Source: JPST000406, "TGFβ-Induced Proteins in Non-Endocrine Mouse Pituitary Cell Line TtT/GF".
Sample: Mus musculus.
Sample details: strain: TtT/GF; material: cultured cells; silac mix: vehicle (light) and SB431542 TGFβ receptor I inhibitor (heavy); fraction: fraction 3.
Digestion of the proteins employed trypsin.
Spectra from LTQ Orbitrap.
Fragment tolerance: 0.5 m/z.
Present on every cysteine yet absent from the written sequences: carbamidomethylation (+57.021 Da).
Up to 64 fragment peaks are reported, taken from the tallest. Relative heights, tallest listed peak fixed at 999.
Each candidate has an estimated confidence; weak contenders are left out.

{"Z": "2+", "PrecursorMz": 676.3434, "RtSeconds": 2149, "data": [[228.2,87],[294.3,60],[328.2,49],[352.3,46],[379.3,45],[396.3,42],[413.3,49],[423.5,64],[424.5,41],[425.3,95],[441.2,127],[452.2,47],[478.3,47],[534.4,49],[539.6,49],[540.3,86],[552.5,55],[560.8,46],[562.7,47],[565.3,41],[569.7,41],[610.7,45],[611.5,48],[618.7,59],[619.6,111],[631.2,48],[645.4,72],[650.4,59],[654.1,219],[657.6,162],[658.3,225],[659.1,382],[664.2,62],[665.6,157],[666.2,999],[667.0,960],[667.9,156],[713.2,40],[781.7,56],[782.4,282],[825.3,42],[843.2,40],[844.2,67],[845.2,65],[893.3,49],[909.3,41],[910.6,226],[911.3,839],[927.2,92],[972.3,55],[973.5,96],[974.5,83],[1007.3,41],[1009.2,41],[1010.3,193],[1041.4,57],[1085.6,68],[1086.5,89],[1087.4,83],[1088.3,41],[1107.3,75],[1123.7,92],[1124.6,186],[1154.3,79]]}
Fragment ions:
228.2	b_2
294.3	y_2
413.3	a_4
425.3	y_3
441.2	b_4
540.3	y_4
562.7	y_9++
654.1	y_5
782.4	y_6
909.3	b_8-H2O
911.3	y_7
927.2	b_8
1010.3	y_8
1041.4	b_9-NH3
1124.6	y_9
Putative peptide: INNVEQNDMLR[Label:13C(6)] (99%)
PTMs: a heavy SILAC label on R11
Calculated mass: 1350.6657 Da
Precursor error: +4.8 ppm
Cleavages seen: 8 of 10
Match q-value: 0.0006
Protein: Sodium/hydrogen exchanger 7 (Slc9a7, Q8BLV3)
Residues the ladder does not order: I1-N2, L10-R11